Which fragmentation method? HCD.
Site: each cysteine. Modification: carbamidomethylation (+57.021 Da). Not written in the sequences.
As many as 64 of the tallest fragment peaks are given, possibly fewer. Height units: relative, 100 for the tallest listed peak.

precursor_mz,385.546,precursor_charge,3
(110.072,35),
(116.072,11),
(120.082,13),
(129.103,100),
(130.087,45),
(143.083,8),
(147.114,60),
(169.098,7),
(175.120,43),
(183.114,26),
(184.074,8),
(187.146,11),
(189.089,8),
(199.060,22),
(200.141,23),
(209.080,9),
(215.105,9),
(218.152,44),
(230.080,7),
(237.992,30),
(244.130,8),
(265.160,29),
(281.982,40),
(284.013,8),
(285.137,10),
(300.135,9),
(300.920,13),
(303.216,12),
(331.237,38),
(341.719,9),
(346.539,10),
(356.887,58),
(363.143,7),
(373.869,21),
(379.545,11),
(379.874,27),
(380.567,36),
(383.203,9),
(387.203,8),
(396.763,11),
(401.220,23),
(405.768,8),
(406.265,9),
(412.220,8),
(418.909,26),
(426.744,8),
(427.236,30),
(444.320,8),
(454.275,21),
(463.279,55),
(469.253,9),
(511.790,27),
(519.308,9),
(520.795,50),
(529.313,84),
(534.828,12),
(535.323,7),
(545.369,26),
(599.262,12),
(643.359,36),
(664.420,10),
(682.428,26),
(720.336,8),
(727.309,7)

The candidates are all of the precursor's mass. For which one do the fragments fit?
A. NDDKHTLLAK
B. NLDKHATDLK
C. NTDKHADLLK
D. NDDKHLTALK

A = NDDKHTLLAK.

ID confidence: confident, 99%
What each peak is: 110.072 is immonium H, 129.103 is y1-18, 130.087 is y1-17, 147.114 is y1, 200.141 is y2-18, 218.152 is y2, 230.080 is b2, 331.237 is y3, 341.719 is y6^2+, 379.545 is precursor-18^3+, 379.874 is precursor-17^3+, 396.763 is y7-18^2+, 405.768 is y7^2+, 444.320 is y4, 454.275 is y8-18^2+, 463.279 is y8^2+, 511.790 is y9-18^2+, 520.795 is y9^2+, 545.369 is y5, 664.420 is y6-18, 682.428 is y6